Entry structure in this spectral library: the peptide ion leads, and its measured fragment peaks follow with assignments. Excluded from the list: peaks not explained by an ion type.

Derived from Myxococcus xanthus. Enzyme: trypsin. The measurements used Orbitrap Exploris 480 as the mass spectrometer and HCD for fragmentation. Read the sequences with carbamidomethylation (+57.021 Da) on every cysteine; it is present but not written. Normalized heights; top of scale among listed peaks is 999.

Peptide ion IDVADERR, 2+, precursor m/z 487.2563
331.217[82] (y2)
373.201[846] (y6++)
422.195[55] (y7-NH3++)
430.714[165] (y7++)
460.255[65] (y3)
629.303[94] (y5-NH3)
646.315[49] (y5)
728.378[83] (y6-NH3)
842.414[110] (y7-H2O)
843.393[183] (y7-NH3)
860.420[999] (y7)
How sure: secure, 98%

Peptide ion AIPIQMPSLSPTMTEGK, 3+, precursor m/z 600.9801
339.203[762] (internal-PIQ)
382.186[692] (y7++)
425.704[135] (y8++)
434.226[134] (y4)
470.244[330] (internal-PIQM)
565.266[221] (y5)
574.290[120] (y11++)
654.328[335] (internal-PIQMPS)
666.313[285] (y6)
733.395[166] (b7-H2O)
745.351[123] (y7-H2O)
751.408[76] (b7)
763.363[999] (y7)
832.396[80] (y8-H2O)
850.394[428] (y8)
963.485[72] (y9)
1050.531[115] (y10)
1129.556[91] (y11-H2O)
1147.564[426] (y11)
1278.607[81] (y12)
How sure: secure, 99%